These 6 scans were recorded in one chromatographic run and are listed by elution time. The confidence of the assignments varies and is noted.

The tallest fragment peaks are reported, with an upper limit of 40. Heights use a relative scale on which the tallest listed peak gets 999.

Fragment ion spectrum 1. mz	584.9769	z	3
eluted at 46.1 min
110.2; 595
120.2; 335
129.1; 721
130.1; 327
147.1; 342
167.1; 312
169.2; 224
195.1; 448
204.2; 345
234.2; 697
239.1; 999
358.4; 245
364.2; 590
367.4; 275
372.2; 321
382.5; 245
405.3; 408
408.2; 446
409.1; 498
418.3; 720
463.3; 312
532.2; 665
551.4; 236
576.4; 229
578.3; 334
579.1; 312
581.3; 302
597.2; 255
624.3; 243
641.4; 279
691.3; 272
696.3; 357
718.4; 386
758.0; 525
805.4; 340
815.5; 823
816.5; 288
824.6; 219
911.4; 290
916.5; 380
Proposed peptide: NFGK(+57.02)HPVTPWGVQTK
Confidence: outside chance
Other candidates: NFGKH(+57.02)PVTPWGVQTK [outside chance]; (+57.02)-NFGKHPVTPWGVQTK [outside chance]
What each peak is (first sequence): y7 = 815.5; y1-H2O = 129.1; a2 = 234.2; y5 = 532.2; imm H = 110.2; y7^2 = 408.2; y6 = 718.4; y8 = 916.5; y1 = 147.1; imm F = 120.2; y7 isotope = 816.5; b5 = 641.4; b5-NH3 = 624.3

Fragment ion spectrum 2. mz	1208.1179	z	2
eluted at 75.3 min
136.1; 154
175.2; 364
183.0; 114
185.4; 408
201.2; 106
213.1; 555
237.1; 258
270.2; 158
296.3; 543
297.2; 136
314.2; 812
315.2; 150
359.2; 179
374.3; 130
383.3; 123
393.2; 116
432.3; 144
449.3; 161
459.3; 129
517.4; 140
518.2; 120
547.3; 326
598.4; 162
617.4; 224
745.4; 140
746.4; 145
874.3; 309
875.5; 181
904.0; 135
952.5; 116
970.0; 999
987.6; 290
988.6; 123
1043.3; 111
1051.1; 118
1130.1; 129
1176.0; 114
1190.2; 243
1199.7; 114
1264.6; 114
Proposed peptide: LVTYPGNYDQYLLEKEEALR with an M+1 precursor
Confidence: probable
Order taken from the database: L1-V2, P5-L12, E14-K15, A18-L19
What each peak is: y16^2 = 970.0; b3 = 314.2; b2 = 213.1; b3-H2O = 296.3; y1 = 175.2; y7 = 874.3; y8 = 987.6; y5 = 617.4; y3 = 359.2; a4 = 449.3; y2-H2O = 270.2; imm Y = 136.1; b7 or y6 = 745.4; b4-H2O = 459.3; y8 isotope = 988.6; y17^2 = 1051.1

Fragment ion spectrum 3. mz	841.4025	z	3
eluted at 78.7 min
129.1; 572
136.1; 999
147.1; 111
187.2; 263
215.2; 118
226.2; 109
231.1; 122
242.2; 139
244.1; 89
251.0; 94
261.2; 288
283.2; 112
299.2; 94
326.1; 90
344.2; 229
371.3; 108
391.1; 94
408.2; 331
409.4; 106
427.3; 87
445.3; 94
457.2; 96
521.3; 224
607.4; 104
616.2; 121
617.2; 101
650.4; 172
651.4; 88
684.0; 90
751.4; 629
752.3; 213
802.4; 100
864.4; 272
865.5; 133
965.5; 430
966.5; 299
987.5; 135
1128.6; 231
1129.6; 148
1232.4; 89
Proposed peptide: LKETTNN(+0.98)GQEDYYTITELFNK
Confidence: probable
Other candidates: LKETTN(+0.98)NGQEDYYTITELFNK [outside chance]
Order taken from the database: L1-K2, T4-N6, G8-Q9, E10-D11
What each peak is (first sequence): imm Y = 136.1; y6 = 751.4; y1-H2O = 129.1; y8 = 965.5; y3 = 408.2; y8 isotope = 966.5; y2 = 261.2; y7 = 864.4; y9 = 1128.6; b6^2 = 344.2; y4 = 521.3; y6 isotope = 752.3; y5 = 650.4; y9 isotope = 1129.6; b2 = 242.2; b9 = 987.5; y7 isotope = 865.5; b11^2 = 616.2; y1 = 147.1; b3 = 371.3; b11-H2O^2 = 607.4; b7 = 802.4; y3-NH3 = 391.1; y2-NH3 = 244.1; y5 isotope = 651.4

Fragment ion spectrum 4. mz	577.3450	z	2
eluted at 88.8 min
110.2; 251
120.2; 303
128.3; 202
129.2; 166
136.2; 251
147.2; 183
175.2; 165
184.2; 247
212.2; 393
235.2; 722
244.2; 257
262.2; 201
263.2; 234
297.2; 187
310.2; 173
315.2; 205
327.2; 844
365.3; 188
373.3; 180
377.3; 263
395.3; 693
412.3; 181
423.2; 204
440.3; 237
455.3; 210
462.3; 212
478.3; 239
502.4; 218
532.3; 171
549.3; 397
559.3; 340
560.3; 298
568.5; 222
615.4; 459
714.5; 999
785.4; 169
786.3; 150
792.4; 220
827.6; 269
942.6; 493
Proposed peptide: (+26.02)-ANDIVIELLK
Confidence: favoured
What each peak is: y6 = 714.5; b3 = 327.2; y8 = 942.6; y5 = 615.4; b2 = 212.2; y7 = 827.6; a2 = 184.2; b4 = 440.3; prec-H2O^2 = 568.5; y4 = 502.4; b4-NH3 = 423.2; y1 = 147.2; a4 = 412.3; y3 = 373.3; b3-NH3 = 310.2

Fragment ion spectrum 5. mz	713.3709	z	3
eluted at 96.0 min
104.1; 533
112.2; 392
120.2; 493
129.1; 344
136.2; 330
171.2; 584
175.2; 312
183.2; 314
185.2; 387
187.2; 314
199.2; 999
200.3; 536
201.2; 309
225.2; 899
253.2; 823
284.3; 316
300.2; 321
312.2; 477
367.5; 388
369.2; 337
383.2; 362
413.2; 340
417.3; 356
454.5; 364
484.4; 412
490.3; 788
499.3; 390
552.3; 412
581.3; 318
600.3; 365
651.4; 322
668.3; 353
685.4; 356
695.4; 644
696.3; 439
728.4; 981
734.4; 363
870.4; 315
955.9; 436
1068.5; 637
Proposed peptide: (+26.02)-ILIGEVTVVDESEPFAHEK
Confidence: uncertain
What each peak is: y6 = 728.4; a2 = 225.2; b2 = 253.2; imm F = 120.2; y4 = 484.4; b5 = 552.3; a1 = 112.2; y1-H2O = 129.1; y3 = 413.2; b6 = 651.4

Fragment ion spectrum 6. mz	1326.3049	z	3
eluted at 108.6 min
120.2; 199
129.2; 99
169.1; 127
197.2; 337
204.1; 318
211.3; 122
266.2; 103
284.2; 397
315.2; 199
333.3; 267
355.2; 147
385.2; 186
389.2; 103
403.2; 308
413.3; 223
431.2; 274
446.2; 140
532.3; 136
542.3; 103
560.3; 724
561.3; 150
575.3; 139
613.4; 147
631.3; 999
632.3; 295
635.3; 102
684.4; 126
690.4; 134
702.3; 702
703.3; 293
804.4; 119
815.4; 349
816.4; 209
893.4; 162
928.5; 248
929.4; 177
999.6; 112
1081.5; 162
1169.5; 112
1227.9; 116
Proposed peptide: (+26.02)-IGSFEAALLAYVDRDHAPLMQEINQSGGYNDEIEGK
Confidence: probable
Order taken from the database: I1-G2, Y11-E22, I23-S26, G27-Y29, G35-K36
What each peak is: b6 = 631.3; b5 = 560.3; b7 = 702.3; b3 = 284.2; b8 = 815.4; b2 = 197.2; y2 = 204.1; b6 isotope = 632.3; b7 isotope = 703.3; b4 = 431.2; y3 = 333.3; b9 = 928.5; b4-H2O = 413.3; b8 isotope = 816.4; y3-H2O = 315.2; imm F = 120.2; b9 isotope = 929.4; y10 = 1081.5; b5 isotope = 561.3; b6-H2O = 613.4; y4 = 446.2; y5 = 575.3; y6 = 690.4; a2 = 169.1; b7-H2O = 684.4; y7 = 804.4; b22^2 = 1227.9; b10 = 999.6; b3-H2O = 266.2; b5-H2O = 542.3; y1-H2O = 129.2

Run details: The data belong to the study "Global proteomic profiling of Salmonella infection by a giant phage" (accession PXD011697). Source species: Salmonella phage SPN3US. Protease for the digest: trypsin. Instrument | Orbitrap Fusion Lumos. Fragment masses are of low resolution, good to about 0.5 m/z.